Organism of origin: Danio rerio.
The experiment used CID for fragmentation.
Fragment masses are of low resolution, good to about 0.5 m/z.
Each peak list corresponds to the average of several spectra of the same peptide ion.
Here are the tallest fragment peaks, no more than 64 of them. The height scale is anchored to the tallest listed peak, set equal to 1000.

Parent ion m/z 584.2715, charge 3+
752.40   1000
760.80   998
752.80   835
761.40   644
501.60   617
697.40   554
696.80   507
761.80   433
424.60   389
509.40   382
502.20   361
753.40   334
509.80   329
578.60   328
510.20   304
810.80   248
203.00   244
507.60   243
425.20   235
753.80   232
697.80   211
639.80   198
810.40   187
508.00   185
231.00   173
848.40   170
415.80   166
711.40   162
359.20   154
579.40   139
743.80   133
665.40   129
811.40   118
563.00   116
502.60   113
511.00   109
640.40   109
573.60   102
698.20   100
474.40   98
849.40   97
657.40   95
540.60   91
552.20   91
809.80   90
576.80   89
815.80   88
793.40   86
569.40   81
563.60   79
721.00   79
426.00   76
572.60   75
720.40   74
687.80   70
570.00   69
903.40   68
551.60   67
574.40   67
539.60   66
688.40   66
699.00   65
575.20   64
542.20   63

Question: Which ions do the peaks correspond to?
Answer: 509.40: y4; 711.40: y6; 848.40: y7; 424.60: y7++; 474.40: y8++; 509.80: y9++; 639.80: y11++; 696.80: y12++; 760.80: y13++; 810.80: y14++; 231.00: b2; 359.20: b3; 903.40: b8; 687.80: y12-H2O++; 578.60: precursor-H2O+++; 849.40: y7 M+1

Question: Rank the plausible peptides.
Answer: MVQNLM(+15.99)AVHSDYGNR (99%)

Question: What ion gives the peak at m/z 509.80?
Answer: Identity of m/z 509.80: y9++ - the last 9 residues (AVHSDYGNR), charge 2+.

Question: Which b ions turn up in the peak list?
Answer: b2, b3 and b8.

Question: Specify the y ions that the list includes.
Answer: y4, y6, y7, y8, y9, y11, y12, y13 and y14.